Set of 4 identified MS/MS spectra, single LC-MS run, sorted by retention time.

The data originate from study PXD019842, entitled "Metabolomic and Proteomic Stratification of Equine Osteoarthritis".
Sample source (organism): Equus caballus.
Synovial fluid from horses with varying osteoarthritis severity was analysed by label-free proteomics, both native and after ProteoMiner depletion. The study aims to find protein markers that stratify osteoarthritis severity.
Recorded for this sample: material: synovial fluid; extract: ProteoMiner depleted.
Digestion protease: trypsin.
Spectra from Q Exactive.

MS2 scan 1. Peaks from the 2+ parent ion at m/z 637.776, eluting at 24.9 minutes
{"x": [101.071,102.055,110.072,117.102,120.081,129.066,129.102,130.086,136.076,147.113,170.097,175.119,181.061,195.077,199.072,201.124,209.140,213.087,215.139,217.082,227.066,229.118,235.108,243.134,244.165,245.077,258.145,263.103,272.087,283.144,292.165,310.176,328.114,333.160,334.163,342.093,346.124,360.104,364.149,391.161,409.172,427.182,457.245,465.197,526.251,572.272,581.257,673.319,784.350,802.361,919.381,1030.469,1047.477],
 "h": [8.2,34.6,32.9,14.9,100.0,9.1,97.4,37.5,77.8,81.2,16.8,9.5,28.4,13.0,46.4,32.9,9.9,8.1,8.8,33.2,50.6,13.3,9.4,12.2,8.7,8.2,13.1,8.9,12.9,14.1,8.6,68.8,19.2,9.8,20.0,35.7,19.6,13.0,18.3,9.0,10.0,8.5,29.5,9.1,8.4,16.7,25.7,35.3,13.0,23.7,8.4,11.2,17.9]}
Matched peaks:
ion	m/z
y1 +K	147.113
y2 +Y	310.176
y3 +F	457.245
y4 +D	572.272
y5 +T	673.319
y6 +E	802.361
y8 +DL	1030.469
b2 +ED	245.077
b3 +D	360.104
y1-18	129.102
y1-17	130.086
y2-18	292.165
y6-18	784.350
b2-18	227.066
b3-18	342.093
a1	102.055
a2	217.082
int DL-28	201.124
int LE-28	215.139
int DL	229.118
int DF-28	235.108
int LE	243.134
int DF	263.103
int ETD-18	328.114
int ETD	346.124
int TDF	364.149
F immonium	120.081
Y immonium	136.076
Best hit: EDDLETDFYK
Match confidence: 99%

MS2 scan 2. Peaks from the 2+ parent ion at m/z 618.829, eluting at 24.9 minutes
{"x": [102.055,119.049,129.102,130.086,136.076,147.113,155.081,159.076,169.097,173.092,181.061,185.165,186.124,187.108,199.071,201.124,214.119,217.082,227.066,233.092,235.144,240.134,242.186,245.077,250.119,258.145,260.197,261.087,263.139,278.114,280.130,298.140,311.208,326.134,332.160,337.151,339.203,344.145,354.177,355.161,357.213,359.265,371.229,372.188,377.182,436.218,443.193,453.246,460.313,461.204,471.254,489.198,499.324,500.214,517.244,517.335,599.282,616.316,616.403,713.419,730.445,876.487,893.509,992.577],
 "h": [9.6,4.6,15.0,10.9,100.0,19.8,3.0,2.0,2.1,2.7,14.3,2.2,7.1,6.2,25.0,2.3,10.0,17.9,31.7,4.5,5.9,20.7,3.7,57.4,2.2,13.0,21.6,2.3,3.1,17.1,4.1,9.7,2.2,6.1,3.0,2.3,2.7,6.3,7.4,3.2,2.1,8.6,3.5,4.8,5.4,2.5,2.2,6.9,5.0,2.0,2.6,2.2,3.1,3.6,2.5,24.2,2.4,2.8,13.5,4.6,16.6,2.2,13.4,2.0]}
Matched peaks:
ion	m/z
y1 +K	147.113
y2 +L	260.197
y3 +V	359.265
y4 +T	460.313
y5 +G	517.335
y6 +V	616.403
y7 +N	730.445
y8 +Y	893.509
y9 +V	992.577
b2 +ED	245.077
b3 +V	344.145
y1-18	129.102
y1-17	130.086
y2-18	242.186
y5-18	499.324
y7-17	713.419
y7-17^2	357.213
y8-17	876.487
b2-18	227.066
b3-18	326.134
b4-18	489.198
a1	102.055
a2	217.082
int GT	159.076
int NV-28	186.124
int TV	201.124
int NV	214.119
int VY-28	235.144
int VGT-18	240.134
int YN-28	250.119
int VGT	258.145
int VY	263.139
int YN	278.114
int GTVL	371.229
int NVGT	372.188
int VYN	377.182
Y immonium	136.076
Best hit: EDVYNVGTVLK
Match confidence: 99%

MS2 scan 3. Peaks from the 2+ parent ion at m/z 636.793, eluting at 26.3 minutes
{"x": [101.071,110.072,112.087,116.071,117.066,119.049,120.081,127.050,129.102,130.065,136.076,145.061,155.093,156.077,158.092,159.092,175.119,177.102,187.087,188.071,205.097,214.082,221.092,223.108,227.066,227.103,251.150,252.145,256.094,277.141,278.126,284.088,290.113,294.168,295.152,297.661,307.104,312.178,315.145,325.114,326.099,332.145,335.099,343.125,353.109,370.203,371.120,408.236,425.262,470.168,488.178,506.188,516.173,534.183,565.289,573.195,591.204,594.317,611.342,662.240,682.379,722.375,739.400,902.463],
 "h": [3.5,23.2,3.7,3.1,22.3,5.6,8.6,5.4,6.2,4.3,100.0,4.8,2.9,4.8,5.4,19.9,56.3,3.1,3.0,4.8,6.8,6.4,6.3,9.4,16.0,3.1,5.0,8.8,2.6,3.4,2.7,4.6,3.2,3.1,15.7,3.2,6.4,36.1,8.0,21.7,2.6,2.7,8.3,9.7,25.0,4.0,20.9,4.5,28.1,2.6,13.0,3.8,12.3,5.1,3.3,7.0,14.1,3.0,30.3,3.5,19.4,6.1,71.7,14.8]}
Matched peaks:
ion	m/z
y1 +R	175.119
y2 +H	312.178
y3 +L	425.262
y4 +W	611.342
y5 +A	682.379
y6 +G	739.400
y6^2	370.203
y7 +Y	902.463
b2 +[-17.0265]-QD	227.066
b3 +G	284.088
b4 +S	371.120
b5 +Y	534.183
b6 +G	591.204
b7 +A	662.240
y1-17	158.092
y2-18	294.168
y2-17	295.152
y3-17	408.236
y4-17	594.317
y6-17	722.375
b4-18	353.109
b5-18	516.173
b6-18	573.195
a3	256.094
a4	343.125
a5	506.188
int GS-28	117.066
int GS-18	127.050
int GS	145.061
int YG	221.092
int LH	251.150
int GAW	315.145
Q immonium	101.071
H immonium	110.072
R-17 immonium	112.087
Y immonium	136.076
W immonium	159.092
Best hit: [-17.0265]-QDGSYGAWLHR
Match confidence: 99%

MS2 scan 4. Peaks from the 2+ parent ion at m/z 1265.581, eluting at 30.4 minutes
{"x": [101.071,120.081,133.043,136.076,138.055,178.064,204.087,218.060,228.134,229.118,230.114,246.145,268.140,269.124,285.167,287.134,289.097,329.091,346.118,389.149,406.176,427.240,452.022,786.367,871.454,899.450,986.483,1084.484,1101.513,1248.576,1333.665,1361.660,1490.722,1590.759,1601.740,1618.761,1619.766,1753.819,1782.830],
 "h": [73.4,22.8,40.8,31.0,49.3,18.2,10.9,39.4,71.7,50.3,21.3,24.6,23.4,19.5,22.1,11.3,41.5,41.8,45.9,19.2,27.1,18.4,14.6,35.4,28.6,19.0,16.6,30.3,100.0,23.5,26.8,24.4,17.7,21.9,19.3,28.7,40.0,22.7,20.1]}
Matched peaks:
ion	m/z
y2 +QV	246.145
y3 +C[+57.0215]	406.176
b2 +QR	285.167
b4 +AA	427.240
b7 +C[+57.0215]AQ	786.367
b8 +L	899.450
b9 +S	986.483
b10 +D	1101.513
b11 +F	1248.576
b12 +L	1361.660
b14 +QE	1618.761
y2-18	228.134
y2-17	229.118
y3-17	389.149
b2-17	268.140
b10-17	1084.484
b14-17	1601.740
a1	101.071
a8	871.454
a12	1333.665
a14	1590.759
int GC[+57.0215]	218.060
int TQ	230.114
int GTQ-18	269.124
int GTQ	287.134
int C[+57.0215]Q	289.097
int QGC[+57.0215]	346.118
F immonium	120.081
C(cam) immonium	133.043
Y immonium	136.076
b14 isotope	1619.766
Best hit: QRAAC[+57.0215]AQLSDFLQEYGTQGC[+57.0215]QV
Match confidence: 99%